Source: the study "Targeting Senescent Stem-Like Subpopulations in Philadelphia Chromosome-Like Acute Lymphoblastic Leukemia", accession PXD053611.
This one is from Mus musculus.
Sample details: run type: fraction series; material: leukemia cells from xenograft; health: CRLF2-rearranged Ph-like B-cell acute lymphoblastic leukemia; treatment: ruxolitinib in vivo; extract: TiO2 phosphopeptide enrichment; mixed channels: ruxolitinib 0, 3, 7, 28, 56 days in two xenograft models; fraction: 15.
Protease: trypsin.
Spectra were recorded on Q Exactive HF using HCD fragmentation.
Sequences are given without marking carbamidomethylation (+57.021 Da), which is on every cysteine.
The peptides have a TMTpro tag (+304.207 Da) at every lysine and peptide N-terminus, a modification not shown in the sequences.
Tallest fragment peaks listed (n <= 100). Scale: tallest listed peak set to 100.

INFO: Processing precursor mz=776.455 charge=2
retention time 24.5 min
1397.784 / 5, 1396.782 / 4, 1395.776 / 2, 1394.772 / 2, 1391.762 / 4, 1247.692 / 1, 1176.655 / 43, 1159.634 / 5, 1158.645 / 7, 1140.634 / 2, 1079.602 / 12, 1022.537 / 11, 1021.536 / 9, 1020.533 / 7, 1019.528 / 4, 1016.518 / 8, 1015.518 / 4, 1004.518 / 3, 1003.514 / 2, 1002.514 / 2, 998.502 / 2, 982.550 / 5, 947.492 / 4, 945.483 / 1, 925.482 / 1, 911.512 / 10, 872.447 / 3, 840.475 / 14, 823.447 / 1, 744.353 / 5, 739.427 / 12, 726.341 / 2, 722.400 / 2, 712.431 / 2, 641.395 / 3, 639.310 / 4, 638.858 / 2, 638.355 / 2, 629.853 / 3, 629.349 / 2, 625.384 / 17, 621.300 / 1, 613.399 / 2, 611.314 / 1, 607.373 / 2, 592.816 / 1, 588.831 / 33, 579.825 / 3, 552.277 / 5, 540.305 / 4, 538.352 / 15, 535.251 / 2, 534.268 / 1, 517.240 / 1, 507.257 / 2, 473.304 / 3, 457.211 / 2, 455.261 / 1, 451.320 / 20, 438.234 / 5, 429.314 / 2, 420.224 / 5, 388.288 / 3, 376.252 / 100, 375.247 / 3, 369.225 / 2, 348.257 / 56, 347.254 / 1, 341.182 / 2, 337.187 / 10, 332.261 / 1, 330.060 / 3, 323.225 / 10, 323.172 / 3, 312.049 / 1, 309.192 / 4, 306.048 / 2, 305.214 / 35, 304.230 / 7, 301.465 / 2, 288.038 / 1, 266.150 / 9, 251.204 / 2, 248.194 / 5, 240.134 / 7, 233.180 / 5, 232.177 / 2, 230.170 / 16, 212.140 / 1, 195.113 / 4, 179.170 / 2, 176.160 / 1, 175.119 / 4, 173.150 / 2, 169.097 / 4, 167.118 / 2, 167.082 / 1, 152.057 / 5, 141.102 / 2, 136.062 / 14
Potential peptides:
1) APPAATNSSK - very strong
PTMs: only the fixed ones
Elemental formula: C55[13C]14H116N14[15N]4O21
Theoretical neutral mass: 1550.8914 Da
Share of listed intensity explained: 67%
Bonds covered: 9 of 9
Measured neutral mass: 1550.895 Da
Stretches of unproven order: none
Fragment annotation:
451.32 y1
538.35 y2
625.38 y3
739.43 y4
840.48 y5
911.51 y6
982.55 y7
1079.60 y8
540.31 y8^2
1176.66 y9
588.83 y9^2
376.25 b1
473.30 b2
641.40 b4
712.43 b5
607.37 y3-H2O
722.40 y4-NH3
823.45 y5-NH3
1158.65 y9-H2O
1159.63 y9-NH3
579.83 y9-H2O^2
348.26 a1
613.40 a4
141.10 int(PA-CO)
167.12 int(PP-CO)
169.10 int(PA)
195.11 int(PP)
240.13 int(PAA)
266.15 int(PPA)
337.19 int(PPAA)
341.18 int(PAAT)
438.23 int(PPAAT)
552.28 int(PPAATN)
305.21 whole tag